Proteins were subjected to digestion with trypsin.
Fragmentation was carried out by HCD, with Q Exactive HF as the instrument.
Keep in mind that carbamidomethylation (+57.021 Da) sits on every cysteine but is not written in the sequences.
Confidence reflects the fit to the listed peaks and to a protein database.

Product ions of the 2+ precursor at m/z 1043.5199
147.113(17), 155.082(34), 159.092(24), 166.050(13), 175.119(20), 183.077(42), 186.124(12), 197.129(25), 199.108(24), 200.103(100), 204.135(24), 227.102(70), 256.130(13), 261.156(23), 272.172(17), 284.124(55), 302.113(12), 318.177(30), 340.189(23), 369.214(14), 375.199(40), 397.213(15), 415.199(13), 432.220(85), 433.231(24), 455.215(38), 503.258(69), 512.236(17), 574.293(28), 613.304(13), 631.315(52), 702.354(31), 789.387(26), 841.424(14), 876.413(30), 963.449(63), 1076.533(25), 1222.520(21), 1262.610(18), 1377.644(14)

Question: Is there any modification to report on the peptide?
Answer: No reportable modification.

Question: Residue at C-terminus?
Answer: The residue is lysine (K).

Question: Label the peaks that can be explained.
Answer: y1 +K at 147.11, y2 +G at 204.14, y3 +G at 261.16, y4 +G at 318.18, y5 +G at 375.20, y6 +G at 432.22, y7 +A at 503.26, y8 +A at 574.29, y9 +G at 631.32, y10 +A at 702.35, y11 +S at 789.39, y12 +S at 876.41, y13 +S at 963.45, y14 +L at 1076.53, y15 +W at 1262.61, y16 +D at 1377.64, b2 +AQ at 200.10, y2-H2O at 186.12, b2-NH3 at 183.08, internal GP at 155.08, internal PE-CO at 199.11, internal PE at 227.10, internal GPE at 284.12, internal DW at 302.11, internal PEL at 340.19, internal LDW at 415.20, internal PELD at 455.22, imm(W) at 159.09

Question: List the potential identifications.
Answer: AQLGPELDWLSSSAGAAGGGGGK
Match confidence: 99%
Next best: n/a

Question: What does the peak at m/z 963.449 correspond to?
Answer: m/z 963.449 is due to y13, that is, the last 13 residues (SSSAGAAGGGGGK), charge 1+.